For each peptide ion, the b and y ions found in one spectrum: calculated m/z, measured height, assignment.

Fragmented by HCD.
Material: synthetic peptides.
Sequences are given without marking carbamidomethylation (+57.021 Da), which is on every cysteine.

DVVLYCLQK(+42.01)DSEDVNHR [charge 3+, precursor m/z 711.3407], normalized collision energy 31
175.119 = 14% [y1];
215.103 = 100% [b2];
312.178 = 11% [y2];
314.171 = 57% [b3];
426.221 = 21% [y3];
427.255 = 9% [b4];
525.289 = 18% [y4];
571.265 = 7% [y9(2+)];
635.295 = 11% [y10(2+)];
640.316 = 19% [y5];
691.837 = 23% [y11(2+)];
769.359 = 10% [y6];
771.852 = 61% [y12(2+)];
853.384 = 75% [y13(2+)];
853.901 = 30% [b14(2+)];
856.391 = 39% [y7];
909.926 = 47% [y14(2+)];
959.460 = 26% [y15(2+)];
971.418 = 56% [y8];
1141.523 = 60% [y9];
1269.582 = 30% [y10];
1382.666 = 22% [y11];
1542.697 = 6% [y12]

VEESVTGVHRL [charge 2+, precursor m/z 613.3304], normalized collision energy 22
229.118 = 46% [b2];
288.203 = 17% [y2];
358.161 = 19% [b3];
425.262 = 32% [y3];
434.754 = 10% [y8(2+)];
445.193 = 17% [b4];
499.275 = 58% [y9(2+)];
524.330 = 8% [y4];
544.261 = 14% [b5];
547.783 = 41% [b10(2+)];
563.796 = 32% [y10(2+)];
581.352 = 43% [y5];
645.309 = 9% [b6];
682.399 = 100% [y6];
702.330 = 4% [b7];
781.468 = 19% [y7];
801.399 = 5% [b8];
868.500 = 34% [y8];
938.458 = 12% [b9];
997.543 = 43% [y9];
1126.585 = 3% [y10]

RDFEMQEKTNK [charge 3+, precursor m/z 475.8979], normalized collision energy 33
147.113 = 12% [y1];
245.653 = 2% [y4(2+)];
261.156 = 8% [y2];
272.135 = 12% [b2];
274.627 = 2% [b4(2+)];
362.203 = 16% [y3];
419.204 = 34% [b3];
439.724 = 4% [y7(2+)];
490.298 = 11% [y4];
548.246 = 100% [b4];
583.269 = 6% [b9(2+)];
619.341 = 17% [y5];
640.290 = 5% [b10(2+)];
679.287 = 30% [b5];
747.400 = 8% [y6];
807.345 = 9% [b6];
878.440 = 3% [y7];
936.388 = 9% [b7];
1064.483 = 2% [b8]

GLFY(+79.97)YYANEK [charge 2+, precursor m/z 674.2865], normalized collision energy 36
147.113 = 32% [y1];
171.113 = 32% [b2];
276.155 = 26% [y2];
318.181 = 21% [b3];
390.198 = 78% [y3];
461.235 = 100% [y4];
561.211 = 9% [b4];
589.234 = 19% [y8(2+)];
624.299 = 76% [y5];
724.274 = 2% [b5];
787.362 = 94% [y6];
1030.392 = 61% [y7];
1177.460 = 19% [y8]

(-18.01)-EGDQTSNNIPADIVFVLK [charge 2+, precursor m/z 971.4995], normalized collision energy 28
147.113 = 6% [y1];
260.197 = 12% [y2];
284.088 = 2% [b3];
359.265 = 6% [y3];
412.146 = 9% [b4];
506.334 = 11% [y4];
513.194 = 21% [b5];
600.226 = 1% [b6];
605.402 = 6% [y5];
714.269 = 1% [b7];
718.486 = 3% [y6];
828.312 = 18% [b8];
833.513 = 3% [y7];
904.550 = 1% [y8];
941.396 = 43% [b9];
1001.603 = 100% [y9];
1114.687 = 10% [y10];
1228.730 = 6% [y11];
1342.773 = 6% [y12];
1429.805 = 6% [y13];
1530.853 = 1% [y14]

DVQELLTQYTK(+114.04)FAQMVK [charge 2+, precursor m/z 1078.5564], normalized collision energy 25
343.161 = 19% [b3];
377.222 = 31% [y3];
472.204 = 73% [b4];
505.280 = 24% [y4];
576.317 = 32% [y5];
585.288 = 70% [b5];
698.372 = 49% [b6];
723.386 = 30% [y6];
799.420 = 25% [b7];
907.479 = 31% [y14(2+)];
927.478 = 29% [b8];
1066.571 = 46% [y8];
1090.542 = 30% [b9];
1191.589 = 21% [b10];
1229.635 = 67% [y9];
1357.693 = 66% [y10];
1458.741 = 100% [y11];
1571.825 = 48% [y12]

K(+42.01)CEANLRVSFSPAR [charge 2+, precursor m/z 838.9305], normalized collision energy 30
175.119 = 65% [y1];
331.143 = 28% [b2];
343.209 = 27% [y3];
430.241 = 18% [y4];
460.186 = 22% [b3];
531.223 = 6% [b4];
609.341 = 100% [y11(2+)];
645.266 = 7% [b5];
664.341 = 35% [y6];
667.830 = 7% [b11(2+)];
673.862 = 9% [y12(2+)];
753.878 = 6% [y13(2+)];
758.350 = 8% [b6];
763.410 = 24% [y7];
914.451 = 9% [b7];
1013.520 = 8% [b8];
1100.552 = 7% [b9];
1247.620 = 9% [b10];
1334.652 = 43% [b11];
1502.742 = 38% [b13]

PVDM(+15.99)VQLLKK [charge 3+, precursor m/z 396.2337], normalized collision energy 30
147.113 = 36% [y1];
197.128 = 17% [b2];
275.208 = 53% [y2];
312.155 = 63% [b3];
388.292 = 43% [y3];
459.191 = 100% [b4];
495.786 = 13% [y8(2+)];
501.376 = 58% [y4];
545.320 = 15% [y9(2+)];
558.259 = 40% [b5];
629.434 = 21% [y5];
686.318 = 12% [b6];
728.503 = 9% [y6]

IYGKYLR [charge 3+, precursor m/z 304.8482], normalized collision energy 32
175.119 = 90% [y1];
277.155 = 9% [b2];
288.203 = 30% [y2];
318.695 = 9% [y5(2+)];
400.227 = 4% [y6(2+)];
451.266 = 100% [y3];
462.271 = 4% [b4];
579.361 = 20% [y4];
636.383 = 92% [y5]

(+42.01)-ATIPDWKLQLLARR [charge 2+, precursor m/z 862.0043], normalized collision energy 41
175.119 = 100% [y1];
215.103 = 80% [b2];
328.187 = 9% [b3];
499.335 = 13% [y8(2+)];
515.341 = 7% [y4];
592.375 = 61% [y9(2+)];
628.425 = 6% [y5];
649.888 = 4% [y10(2+)];
698.415 = 20% [y11(2+)];
756.484 = 7% [y6];
869.568 = 9% [y7];
1183.742 = 9% [y9];
1395.822 = 13% [y11]

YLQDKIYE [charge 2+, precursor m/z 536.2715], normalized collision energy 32
148.060 = 73% [y1];
277.155 = 73% [b2];
311.124 = 76% [y2];
381.213 = 7% [b6(2+)];
405.213 = 8% [b3];
424.208 = 8% [y3];
520.240 = 17% [b4];
552.303 = 29% [y4];
648.335 = 66% [b5];
667.330 = 63% [y5];
761.419 = 83% [b6];
795.388 = 100% [y6];
908.472 = 35% [y7];
924.483 = 13% [b7]

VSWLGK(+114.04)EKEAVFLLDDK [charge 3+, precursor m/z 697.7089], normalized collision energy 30
147.113 = 8% [y1];
187.108 = 16% [b2];
262.140 = 23% [y2];
373.187 = 13% [b3];
377.167 = 15% [y3];
490.251 = 19% [y4];
589.327 = 2% [y10(2+)];
603.335 = 15% [y5];
621.828 = 3% [b10(2+)];
653.848 = 3% [y11(2+)];
750.403 = 29% [y6];
774.917 = 10% [y12(2+)];
803.428 = 100% [y13(2+)];
849.472 = 8% [y7];
859.970 = 69% [y14(2+)];
920.509 = 7% [y8];
953.009 = 46% [y15(2+)];
996.525 = 51% [y16(2+)];
1049.551 = 8% [y9];
1177.646 = 4% [y10];
1242.648 = 3% [b10];
1306.689 = 4% [y11]

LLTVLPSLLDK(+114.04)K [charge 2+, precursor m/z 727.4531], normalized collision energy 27
147.113 = 1% [y1];
227.175 = 9% [b2];
328.223 = 10% [b3];
389.251 = 6% [y2];
427.292 = 20% [b4];
457.769 = 5% [y7(2+)];
504.278 = 3% [y3];
514.311 = 6% [y8(2+)];
540.376 = 9% [b5];
614.369 = 6% [y10(2+)];
617.362 = 3% [y4];
670.911 = 2% [y11(2+)];
730.446 = 1% [y5];
817.478 = 3% [y6];
914.531 = 100% [y7];
1027.615 = 23% [y8];
1126.683 = 7% [y9];
1227.731 = 12% [y10]

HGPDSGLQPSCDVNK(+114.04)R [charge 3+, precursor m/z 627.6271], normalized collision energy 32
175.119 = 8% [y1];
195.088 = 6% [b2];
276.114 = 2% [b6(2+)];
332.656 = 10% [b7(2+)];
396.685 = 1% [b8(2+)];
407.167 = 6% [b4];
417.257 = 5% [y2];
445.212 = 1% [b9(2+)];
453.217 = 6% [y6(2+)];
488.728 = 2% [b10(2+)];
494.199 = 4% [b5];
496.733 = 4% [y7(2+)];
531.300 = 21% [y3];
545.259 = 67% [y8(2+)];
551.221 = 85% [b6];
630.368 = 23% [y4];
664.305 = 73% [b7];
694.341 = 1% [y11(2+)];
745.395 = 27% [y5];
792.363 = 66% [b8];
889.416 = 1% [b9];
905.426 = 37% [y6];
976.448 = 3% [b10];
992.458 = 32% [y7];
1089.511 = 100% [y8];
1217.569 = 1% [y9]